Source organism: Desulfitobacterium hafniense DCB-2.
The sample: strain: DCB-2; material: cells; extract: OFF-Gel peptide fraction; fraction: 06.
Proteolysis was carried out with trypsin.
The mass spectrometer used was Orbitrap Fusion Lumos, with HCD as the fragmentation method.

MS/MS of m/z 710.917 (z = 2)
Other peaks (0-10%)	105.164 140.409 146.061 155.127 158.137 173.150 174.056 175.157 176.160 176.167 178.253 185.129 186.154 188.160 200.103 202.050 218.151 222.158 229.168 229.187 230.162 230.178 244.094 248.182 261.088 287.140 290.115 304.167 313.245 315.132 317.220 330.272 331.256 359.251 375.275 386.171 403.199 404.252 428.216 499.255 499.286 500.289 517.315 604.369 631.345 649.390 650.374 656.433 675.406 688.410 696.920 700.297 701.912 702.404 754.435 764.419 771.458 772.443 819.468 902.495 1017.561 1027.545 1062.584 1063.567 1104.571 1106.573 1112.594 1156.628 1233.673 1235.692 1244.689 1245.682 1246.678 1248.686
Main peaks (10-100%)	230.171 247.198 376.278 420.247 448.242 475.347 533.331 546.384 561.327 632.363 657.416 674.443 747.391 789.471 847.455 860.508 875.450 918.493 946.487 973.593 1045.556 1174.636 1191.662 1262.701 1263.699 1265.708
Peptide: (tmt)-W(diox)LADQAVK(tmt) (high)
Mods: a TMT 6/10/11-plex tag on the N-terminus, dioxidation on W1 and a TMT 6/10/11-plex tag on K8 | Chemical formula: C59[13C]8H107N13[15N]2O18 | Calculated monoisotopic mass: 1419.8128 Da | Intensity explained: 70% | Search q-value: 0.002 | Protein match: Electron-transferring-flavoprotein dehydrogenase (Dhaf_2774, B8FX79) | Position in protein: 111-118 | Organism: Desulfitobacterium hafniense | Neutral mass: 1419.819 Da
Interpreted peaks:
m/z 185.129: int LA
m/z 200.103: int QA
m/z 230.171: cleaved tag
m/z 244.094: int DQ
m/z 315.132: int ADQ
m/z 359.251: y1-NH3
m/z 376.278: y1
m/z 386.171: int ADQA
m/z 420.247: a1
m/z 428.216: int LADQ
m/z 448.242: b1
m/z 475.347: y2
m/z 533.331: a2
m/z 546.384: y3
m/z 561.327: b2
m/z 604.369: a3
m/z 632.363: b3
m/z 656.433: y4-H2O
m/z 657.416: y4-NH3
m/z 674.443: y4
m/z 701.912: p-H2O++
m/z 702.404: p-NH3++
m/z 747.391: b4
m/z 771.458: y5-H2O
m/z 772.443: y5-NH3
m/z 789.471: y5
m/z 847.455: a5
m/z 860.508: y6
m/z 875.450: b5
m/z 918.493: a6
m/z 946.487: b6
m/z 973.593: y7
m/z 1017.561: a7
m/z 1027.545: b7-H2O
m/z 1045.556: b7